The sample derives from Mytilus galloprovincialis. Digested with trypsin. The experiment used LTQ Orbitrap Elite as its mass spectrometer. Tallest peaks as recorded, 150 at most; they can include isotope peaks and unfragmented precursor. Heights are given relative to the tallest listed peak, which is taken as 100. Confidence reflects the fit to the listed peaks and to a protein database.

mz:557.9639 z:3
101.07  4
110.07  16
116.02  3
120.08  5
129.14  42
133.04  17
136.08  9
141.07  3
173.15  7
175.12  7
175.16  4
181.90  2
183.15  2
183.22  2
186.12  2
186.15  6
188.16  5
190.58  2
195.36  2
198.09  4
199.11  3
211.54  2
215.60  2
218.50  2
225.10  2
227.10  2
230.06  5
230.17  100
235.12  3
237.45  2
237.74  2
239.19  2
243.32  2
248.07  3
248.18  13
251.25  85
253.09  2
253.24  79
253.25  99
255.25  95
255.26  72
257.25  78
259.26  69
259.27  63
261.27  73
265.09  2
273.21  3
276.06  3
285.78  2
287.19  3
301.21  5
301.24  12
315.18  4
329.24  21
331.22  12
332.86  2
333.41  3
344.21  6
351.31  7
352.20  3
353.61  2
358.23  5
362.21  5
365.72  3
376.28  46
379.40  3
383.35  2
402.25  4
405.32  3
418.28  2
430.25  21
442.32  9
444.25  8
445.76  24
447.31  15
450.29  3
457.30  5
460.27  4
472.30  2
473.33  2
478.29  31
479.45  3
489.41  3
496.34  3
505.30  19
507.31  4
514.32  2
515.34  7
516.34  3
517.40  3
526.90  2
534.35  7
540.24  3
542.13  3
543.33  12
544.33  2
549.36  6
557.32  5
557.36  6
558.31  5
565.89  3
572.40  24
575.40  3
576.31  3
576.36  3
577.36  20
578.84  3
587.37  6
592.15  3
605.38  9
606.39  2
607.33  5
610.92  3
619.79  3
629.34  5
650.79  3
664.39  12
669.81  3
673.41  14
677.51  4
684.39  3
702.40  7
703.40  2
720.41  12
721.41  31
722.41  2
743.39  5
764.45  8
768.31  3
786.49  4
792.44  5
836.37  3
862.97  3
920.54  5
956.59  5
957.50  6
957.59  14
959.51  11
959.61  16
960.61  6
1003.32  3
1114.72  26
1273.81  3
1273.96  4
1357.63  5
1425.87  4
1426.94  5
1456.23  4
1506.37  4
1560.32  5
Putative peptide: [TMT6plex]-TFVSGAC[Carbamidomethyl]DASAK[TMT6plex]
Posterior probability: 0.90
Modifications: a TMT 6/10/11-plex tag on the N-terminus, carbamidomethylation on C7 and a TMT 6/10/11-plex tag on K12 | Elemental formula: C66[13C]8H120N16[15N]2O23S | Precursor mass error: -0.3 ppm | Cleavages seen: 11 of 11 | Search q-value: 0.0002 | From protein: Guanine nucleotide-binding protein G(I)/G(S)/G(T) subunit beta-1 (MGAL_10B085388, A0A8B6ERM7) | Location: 162-173 | Neutral mass: 1670.870 Da | Stretches of unproven order: none
Labelled peaks: 120.08 = imm(F), 129.14 = reporter, 133.04 = imm(C(cam)), 230.17 = intact tag, 331.22 = b1, 376.28 = y1, 447.31 = y2, 450.29 = a2, 460.27 = b2-H2O, 478.29 = b2, 534.35 = y3, 549.36 = a3, 577.36 = b3, 587.37 = y4-H2O, 605.38 = y4, 606.39 = y4 M+1, 664.39 = b4, 702.40 = y5-H2O, 703.40 = y5-H2O M+1, 720.41 = y5, 721.41 = b5, 722.41 = b5 M+1, 764.45 = a6, 792.44 = b6